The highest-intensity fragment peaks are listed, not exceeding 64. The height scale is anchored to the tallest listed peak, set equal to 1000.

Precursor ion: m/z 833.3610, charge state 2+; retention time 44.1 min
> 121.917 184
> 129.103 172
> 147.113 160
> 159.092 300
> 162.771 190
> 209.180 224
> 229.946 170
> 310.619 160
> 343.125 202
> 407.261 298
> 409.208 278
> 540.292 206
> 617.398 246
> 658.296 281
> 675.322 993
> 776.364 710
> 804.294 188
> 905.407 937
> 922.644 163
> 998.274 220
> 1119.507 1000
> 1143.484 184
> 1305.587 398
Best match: SDGTWDVETPQGSMR
Conf.: 90%
Calculated mass: 1664.7100 Da
Intensity explained: 61%
Bond coverage: 5 of 14
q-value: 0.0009
Protein: Dimethylglycine dehydrogenase, mitochondrial (DMGDH, Q9UI17)
Species: Homo sapiens
Matched peaks: 159.092 (imm W), 343.125 (b4-H2O), 658.296 (y6-NH3), 675.322 (y6), 776.364 (y7), 905.407 (y8), 1119.507 (y10), 1305.587 (y11)

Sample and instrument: Taxon: Homo sapiens. Sample details: run type: fraction series; material: kidney cortex biopsy, pooled; fraction: gel slice 08. Proteolysis was carried out with trypsin. Acquired on Q Exactive HF.